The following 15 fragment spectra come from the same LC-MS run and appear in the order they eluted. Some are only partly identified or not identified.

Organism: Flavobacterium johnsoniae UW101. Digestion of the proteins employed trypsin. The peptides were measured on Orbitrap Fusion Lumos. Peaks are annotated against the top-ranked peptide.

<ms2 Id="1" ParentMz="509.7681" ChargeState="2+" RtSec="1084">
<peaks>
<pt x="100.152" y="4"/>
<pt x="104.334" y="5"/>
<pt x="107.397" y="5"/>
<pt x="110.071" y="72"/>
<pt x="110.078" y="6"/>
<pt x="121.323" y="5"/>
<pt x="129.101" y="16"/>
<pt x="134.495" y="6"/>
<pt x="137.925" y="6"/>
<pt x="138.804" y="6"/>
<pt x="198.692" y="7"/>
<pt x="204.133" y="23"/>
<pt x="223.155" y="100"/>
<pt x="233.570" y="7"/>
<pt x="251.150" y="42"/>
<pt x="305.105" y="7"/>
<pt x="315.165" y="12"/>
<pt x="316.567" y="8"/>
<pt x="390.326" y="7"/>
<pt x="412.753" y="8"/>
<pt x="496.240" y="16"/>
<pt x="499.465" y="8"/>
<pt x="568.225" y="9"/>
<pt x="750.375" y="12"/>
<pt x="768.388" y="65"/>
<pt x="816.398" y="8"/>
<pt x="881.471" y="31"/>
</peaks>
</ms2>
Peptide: not identified

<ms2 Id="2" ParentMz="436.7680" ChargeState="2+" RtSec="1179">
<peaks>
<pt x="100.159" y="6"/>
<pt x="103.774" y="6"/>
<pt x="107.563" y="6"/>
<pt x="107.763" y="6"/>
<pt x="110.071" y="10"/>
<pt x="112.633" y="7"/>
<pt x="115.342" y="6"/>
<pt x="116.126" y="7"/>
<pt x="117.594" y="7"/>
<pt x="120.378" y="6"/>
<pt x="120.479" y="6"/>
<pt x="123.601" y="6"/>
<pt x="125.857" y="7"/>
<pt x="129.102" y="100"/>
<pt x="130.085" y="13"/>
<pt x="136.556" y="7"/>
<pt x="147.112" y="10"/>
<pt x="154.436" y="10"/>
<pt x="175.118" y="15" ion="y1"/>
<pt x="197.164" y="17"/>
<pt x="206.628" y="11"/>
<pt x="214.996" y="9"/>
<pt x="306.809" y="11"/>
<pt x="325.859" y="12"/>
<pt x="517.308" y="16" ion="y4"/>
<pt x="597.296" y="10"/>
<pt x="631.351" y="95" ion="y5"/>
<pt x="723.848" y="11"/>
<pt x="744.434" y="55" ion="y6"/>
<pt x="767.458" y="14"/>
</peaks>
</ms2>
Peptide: KINQITR
Confidence: strong

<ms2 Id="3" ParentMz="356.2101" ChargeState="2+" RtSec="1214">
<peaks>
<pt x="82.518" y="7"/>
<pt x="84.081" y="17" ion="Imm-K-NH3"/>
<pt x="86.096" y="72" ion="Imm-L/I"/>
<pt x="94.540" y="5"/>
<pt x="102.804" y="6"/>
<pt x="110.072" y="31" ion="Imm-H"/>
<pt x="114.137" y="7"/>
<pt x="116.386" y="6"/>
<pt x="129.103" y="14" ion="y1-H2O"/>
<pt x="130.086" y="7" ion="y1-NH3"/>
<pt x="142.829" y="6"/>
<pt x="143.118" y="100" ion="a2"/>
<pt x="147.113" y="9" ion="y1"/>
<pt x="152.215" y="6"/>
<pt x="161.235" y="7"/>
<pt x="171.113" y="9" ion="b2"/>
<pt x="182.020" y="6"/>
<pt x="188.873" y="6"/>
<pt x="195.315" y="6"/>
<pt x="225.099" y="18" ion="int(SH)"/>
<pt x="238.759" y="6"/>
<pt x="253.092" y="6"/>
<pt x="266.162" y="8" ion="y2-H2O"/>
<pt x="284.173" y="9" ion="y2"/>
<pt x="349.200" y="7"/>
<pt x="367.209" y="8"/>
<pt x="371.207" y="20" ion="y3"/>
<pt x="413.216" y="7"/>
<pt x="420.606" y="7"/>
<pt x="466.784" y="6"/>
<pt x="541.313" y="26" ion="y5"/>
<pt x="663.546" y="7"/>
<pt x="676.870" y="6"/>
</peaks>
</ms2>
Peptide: GLGISHK
Confidence: weak

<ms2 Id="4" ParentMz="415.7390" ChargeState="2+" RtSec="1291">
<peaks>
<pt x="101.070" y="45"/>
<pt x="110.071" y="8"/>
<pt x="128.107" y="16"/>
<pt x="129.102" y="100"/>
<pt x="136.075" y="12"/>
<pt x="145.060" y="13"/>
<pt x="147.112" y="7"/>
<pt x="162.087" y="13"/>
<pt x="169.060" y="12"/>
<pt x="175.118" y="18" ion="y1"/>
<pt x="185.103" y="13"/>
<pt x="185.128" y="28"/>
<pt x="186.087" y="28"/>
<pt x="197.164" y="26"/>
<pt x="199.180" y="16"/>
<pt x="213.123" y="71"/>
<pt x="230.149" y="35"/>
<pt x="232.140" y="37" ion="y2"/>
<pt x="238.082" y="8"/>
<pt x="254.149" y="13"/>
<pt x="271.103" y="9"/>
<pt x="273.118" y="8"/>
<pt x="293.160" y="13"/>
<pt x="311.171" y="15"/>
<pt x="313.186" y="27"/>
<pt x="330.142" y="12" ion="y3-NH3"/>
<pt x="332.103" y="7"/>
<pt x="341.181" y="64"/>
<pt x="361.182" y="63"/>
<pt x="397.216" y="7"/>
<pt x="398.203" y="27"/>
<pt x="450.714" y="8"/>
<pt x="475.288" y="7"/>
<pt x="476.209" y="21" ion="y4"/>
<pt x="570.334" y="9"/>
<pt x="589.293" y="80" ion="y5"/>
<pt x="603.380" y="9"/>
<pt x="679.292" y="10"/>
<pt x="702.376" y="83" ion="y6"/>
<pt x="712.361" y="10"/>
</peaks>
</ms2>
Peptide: KLIEDGR
Confidence: moderate
Runners-up: KIIADDR [very weak]
Different peptides fit this precursor.

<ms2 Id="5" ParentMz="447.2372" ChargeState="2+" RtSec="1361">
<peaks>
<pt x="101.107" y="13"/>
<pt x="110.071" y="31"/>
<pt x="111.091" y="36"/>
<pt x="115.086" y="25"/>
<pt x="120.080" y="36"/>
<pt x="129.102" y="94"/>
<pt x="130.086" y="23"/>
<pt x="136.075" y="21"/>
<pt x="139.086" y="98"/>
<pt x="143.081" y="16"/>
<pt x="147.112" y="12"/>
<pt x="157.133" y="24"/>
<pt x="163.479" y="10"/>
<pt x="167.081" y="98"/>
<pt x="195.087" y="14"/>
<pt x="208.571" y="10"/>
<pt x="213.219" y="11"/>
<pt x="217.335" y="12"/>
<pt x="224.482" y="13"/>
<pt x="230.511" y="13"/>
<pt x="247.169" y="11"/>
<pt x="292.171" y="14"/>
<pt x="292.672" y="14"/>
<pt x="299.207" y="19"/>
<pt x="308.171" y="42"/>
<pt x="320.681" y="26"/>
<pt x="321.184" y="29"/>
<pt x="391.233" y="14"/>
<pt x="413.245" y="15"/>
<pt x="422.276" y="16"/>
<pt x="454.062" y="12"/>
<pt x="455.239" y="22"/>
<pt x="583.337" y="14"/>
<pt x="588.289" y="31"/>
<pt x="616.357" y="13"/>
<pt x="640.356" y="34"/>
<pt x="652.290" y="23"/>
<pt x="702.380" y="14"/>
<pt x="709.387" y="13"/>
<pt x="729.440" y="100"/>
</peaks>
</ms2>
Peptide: no reliable match

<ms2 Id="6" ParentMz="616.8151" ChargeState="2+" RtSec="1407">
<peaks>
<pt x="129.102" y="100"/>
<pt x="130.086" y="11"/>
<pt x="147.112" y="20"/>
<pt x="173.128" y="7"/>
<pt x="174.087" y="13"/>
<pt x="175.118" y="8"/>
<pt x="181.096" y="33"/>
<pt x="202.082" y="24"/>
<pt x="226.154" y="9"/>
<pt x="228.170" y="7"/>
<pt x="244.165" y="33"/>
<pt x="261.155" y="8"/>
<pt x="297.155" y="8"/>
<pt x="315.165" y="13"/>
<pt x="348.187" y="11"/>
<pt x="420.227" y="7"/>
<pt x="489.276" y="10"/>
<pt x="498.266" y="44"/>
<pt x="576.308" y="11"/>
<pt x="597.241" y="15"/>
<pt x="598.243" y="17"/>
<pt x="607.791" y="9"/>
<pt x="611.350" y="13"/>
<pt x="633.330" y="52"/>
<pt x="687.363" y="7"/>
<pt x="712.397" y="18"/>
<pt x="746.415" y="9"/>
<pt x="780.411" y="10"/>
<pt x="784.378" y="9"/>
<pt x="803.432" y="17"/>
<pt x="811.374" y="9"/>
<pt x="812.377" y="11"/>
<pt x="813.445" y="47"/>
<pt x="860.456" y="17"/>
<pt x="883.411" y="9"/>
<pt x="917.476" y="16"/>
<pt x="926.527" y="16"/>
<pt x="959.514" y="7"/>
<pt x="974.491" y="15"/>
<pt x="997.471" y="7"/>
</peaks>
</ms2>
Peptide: unidentified

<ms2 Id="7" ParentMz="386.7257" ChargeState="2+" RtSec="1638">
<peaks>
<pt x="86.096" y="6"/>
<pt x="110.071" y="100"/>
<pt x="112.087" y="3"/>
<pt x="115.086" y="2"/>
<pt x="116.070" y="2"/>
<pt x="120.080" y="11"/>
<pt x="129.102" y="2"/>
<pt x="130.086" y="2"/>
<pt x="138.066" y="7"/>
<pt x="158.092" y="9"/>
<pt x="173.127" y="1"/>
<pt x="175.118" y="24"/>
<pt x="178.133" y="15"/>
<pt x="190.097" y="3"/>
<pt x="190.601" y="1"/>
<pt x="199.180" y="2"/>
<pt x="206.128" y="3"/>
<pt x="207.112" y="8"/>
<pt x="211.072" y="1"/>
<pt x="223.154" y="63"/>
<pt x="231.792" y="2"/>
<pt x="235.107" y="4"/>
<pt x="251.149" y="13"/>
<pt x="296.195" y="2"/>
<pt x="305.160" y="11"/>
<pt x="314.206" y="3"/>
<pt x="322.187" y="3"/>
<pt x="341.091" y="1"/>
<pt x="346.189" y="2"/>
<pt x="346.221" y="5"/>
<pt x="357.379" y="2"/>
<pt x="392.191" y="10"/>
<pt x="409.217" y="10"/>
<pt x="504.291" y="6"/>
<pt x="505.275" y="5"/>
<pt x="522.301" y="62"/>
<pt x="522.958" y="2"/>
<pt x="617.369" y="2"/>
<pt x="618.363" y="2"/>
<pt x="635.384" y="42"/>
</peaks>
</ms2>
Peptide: no peptide assigned

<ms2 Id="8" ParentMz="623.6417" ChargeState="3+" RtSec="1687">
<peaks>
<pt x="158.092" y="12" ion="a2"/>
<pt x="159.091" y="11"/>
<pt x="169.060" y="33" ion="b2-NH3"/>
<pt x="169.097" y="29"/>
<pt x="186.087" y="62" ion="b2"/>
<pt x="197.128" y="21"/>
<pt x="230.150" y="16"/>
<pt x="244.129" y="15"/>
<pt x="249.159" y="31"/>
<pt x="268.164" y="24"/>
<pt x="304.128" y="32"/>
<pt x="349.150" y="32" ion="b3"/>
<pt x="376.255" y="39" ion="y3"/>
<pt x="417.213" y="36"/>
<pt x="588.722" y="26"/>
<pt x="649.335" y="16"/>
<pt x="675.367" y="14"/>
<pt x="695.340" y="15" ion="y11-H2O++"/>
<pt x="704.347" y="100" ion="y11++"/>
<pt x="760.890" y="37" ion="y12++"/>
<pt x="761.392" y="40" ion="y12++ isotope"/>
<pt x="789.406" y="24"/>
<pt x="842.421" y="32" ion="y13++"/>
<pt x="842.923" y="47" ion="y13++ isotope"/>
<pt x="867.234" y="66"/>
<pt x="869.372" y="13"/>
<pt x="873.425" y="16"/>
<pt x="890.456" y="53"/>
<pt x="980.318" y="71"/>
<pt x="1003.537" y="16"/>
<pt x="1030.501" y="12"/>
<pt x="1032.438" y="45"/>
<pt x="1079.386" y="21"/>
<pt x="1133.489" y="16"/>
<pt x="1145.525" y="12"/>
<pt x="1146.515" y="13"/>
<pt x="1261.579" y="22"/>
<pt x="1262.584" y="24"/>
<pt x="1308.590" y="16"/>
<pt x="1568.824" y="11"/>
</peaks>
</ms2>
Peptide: ANYIYTERGFYDTKK
Confidence: strong
Probably mixed in: VGSLTNGGELTAK, 2+, precursor 623.83. Ions: b3 244.13, y7 675.37, y8 789.41, y9 890.46, y10 1003.54

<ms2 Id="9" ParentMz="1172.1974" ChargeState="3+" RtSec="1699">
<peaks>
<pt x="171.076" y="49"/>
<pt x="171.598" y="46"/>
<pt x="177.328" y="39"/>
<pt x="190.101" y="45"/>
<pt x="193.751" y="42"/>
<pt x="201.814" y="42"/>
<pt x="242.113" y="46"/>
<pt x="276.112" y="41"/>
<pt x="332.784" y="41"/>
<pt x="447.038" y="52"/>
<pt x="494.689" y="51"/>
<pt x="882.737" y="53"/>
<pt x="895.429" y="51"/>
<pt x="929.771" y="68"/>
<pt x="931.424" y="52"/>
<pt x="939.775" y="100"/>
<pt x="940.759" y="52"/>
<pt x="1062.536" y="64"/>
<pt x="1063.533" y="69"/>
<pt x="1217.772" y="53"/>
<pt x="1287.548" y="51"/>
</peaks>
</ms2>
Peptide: none found

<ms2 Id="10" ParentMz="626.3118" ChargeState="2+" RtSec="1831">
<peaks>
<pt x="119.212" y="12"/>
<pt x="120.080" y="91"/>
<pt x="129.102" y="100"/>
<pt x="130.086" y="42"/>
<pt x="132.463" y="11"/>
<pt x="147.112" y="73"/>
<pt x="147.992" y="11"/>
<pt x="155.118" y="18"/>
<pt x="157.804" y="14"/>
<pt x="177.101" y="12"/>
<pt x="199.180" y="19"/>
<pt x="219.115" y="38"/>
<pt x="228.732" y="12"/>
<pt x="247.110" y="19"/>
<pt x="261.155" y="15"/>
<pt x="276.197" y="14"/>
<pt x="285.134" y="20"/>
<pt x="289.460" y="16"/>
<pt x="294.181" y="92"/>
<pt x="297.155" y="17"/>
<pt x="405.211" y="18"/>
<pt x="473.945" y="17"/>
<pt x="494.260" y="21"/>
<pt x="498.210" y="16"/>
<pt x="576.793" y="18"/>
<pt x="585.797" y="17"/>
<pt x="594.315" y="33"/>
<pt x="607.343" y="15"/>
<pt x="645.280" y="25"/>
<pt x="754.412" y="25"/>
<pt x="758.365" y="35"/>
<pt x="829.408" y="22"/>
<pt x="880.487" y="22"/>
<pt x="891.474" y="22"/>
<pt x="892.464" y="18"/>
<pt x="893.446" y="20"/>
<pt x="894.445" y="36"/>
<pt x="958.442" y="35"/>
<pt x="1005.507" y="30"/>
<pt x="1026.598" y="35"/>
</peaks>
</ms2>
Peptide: no reliable match

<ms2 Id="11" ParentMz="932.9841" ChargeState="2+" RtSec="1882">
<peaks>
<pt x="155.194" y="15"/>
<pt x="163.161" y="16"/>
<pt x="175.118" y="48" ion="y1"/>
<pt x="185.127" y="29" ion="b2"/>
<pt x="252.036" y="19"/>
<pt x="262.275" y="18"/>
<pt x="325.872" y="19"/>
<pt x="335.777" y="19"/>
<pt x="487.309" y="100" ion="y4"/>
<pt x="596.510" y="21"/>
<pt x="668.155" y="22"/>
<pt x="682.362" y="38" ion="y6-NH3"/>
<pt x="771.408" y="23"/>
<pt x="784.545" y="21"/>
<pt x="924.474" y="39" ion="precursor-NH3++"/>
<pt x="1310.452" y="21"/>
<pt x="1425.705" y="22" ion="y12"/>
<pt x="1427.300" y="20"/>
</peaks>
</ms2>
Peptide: LALAASGYQQYPDGVRR
Confidence: strong

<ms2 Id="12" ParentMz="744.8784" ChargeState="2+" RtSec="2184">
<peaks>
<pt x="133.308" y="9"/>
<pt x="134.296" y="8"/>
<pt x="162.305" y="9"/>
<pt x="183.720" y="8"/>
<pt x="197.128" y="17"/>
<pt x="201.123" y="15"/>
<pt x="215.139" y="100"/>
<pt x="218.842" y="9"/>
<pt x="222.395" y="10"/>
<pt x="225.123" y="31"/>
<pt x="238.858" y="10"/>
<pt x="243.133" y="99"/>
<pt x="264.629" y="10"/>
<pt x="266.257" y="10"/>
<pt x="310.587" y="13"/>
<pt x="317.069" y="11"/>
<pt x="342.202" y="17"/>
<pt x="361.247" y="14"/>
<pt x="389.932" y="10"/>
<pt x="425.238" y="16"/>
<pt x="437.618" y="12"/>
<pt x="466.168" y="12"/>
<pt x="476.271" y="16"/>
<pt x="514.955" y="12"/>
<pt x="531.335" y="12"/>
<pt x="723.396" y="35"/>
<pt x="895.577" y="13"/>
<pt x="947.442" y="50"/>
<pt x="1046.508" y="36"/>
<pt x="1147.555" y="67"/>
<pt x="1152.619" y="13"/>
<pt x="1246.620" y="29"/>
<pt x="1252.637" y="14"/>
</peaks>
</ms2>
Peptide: unassigned

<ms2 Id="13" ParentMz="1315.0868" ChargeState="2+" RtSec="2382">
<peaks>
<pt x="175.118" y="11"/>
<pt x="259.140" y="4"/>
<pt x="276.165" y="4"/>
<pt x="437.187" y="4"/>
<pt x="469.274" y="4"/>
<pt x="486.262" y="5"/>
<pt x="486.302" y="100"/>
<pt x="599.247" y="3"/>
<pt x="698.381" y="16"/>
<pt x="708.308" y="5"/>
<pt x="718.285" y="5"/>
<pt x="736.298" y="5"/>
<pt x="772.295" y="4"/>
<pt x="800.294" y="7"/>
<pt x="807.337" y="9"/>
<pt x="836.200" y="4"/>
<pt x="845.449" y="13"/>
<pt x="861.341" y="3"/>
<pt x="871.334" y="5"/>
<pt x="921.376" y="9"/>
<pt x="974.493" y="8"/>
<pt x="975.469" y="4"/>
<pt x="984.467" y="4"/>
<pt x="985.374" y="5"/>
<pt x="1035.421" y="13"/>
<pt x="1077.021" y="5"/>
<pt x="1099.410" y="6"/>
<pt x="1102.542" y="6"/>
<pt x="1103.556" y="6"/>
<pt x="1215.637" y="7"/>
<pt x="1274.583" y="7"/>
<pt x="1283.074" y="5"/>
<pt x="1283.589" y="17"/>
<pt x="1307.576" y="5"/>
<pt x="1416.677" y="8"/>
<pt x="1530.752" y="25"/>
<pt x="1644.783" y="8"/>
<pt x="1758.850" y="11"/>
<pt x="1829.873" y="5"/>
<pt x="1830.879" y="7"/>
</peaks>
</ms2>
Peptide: no peptide assigned

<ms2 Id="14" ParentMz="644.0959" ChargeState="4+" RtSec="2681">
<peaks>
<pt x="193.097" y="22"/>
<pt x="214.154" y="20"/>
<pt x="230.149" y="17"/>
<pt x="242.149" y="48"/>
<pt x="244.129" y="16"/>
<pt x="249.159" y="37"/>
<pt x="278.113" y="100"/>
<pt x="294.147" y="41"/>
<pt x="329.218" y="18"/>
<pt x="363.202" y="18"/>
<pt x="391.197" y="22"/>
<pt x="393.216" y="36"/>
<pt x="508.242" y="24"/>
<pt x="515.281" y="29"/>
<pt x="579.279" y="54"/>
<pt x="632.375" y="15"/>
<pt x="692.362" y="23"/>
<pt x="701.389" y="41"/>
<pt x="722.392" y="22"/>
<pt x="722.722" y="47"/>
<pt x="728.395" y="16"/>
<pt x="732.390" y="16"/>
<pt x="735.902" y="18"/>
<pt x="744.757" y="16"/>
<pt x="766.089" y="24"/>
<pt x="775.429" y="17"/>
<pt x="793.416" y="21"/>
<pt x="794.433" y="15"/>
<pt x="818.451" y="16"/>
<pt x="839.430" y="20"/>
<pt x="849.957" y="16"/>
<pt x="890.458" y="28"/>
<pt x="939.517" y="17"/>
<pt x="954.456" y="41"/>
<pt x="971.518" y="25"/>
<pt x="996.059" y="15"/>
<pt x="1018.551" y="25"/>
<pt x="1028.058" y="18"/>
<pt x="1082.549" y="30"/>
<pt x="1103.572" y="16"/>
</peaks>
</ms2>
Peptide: no confident match

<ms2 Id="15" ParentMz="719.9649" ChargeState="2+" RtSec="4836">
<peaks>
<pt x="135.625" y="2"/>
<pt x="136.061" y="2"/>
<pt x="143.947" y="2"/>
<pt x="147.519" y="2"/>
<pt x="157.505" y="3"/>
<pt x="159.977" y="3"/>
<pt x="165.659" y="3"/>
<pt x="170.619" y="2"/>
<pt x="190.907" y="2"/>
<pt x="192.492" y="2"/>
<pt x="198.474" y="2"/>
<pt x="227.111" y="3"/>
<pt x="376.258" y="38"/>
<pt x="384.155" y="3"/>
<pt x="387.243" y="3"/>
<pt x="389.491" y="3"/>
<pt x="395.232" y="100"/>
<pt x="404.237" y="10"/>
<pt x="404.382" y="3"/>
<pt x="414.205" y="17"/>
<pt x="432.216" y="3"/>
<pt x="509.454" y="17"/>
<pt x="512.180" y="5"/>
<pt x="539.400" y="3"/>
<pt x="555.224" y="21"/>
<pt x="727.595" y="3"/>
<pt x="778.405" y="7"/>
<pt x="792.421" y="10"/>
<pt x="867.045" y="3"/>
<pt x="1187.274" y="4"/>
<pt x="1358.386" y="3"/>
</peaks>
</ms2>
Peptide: unassigned